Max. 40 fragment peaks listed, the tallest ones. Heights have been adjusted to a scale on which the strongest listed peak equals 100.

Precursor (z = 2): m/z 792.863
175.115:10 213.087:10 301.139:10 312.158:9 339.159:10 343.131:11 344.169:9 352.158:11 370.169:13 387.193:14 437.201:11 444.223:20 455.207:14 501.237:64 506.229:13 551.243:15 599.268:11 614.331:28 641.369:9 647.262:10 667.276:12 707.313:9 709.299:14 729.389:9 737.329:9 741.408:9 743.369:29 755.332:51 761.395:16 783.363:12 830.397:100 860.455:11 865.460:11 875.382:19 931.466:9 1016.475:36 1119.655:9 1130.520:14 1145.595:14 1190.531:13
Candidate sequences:
1. [-17.0265]-QEITNWSELGGPDR, probability 99%
Modified residues: cyclisation to pyroglutamate on the N-terminus; Calculated monoisotopic mass: 1583.7216 Da; Bond coverage: 8 of 13; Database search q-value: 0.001; Protein: ABC-type transport system periplasmicsubstrate-binding protein (Probable substrate phosphate) (yqgG, Q9HML5); Taxon: Halobacterium salinarum; Order not shown by the fragments: Q1-T4, P12-R14
Ion assignments:
175.115 10 ?
213.087 10 a2
301.139 10 ?
312.158 9 ?
339.159 10 ?
343.131 11 ?
344.169 9 ?
352.158 11 ?
370.169 13 y3-17
387.193 14 y3
437.201 11 b4-18
444.223 20 y4
455.207 14 b4
501.237 64 y5
506.229 13 ?
551.243 15 b5-18
599.268 11 ?
614.331 28 y6
641.369 9 ?
647.262 10 ?
667.276 12 ?
707.313 9 ?
709.299 14 ?
729.389 9 ?
737.329 9 b6-18
741.408 9 ?
743.369 29 y7
755.332 51 b6
761.395 16 ?
783.363 12 ?
830.397 100 y8
860.455 11 ?
865.460 11 ?
875.382 19 ?
931.466 9 ?
1016.475 36 y9
1119.655 9 ?
1130.520 14 y10
1145.595 14 ?
1190.531 13 ?

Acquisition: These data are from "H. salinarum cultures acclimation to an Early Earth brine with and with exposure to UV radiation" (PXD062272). The sample is from Halobacterium salinarum NRC-1. Sample details: strain: NRC-1; material: cell envelope extract; extract: cell envelope proteins, tryptic digest. enzyme=trypsin. Source instrument: maXis.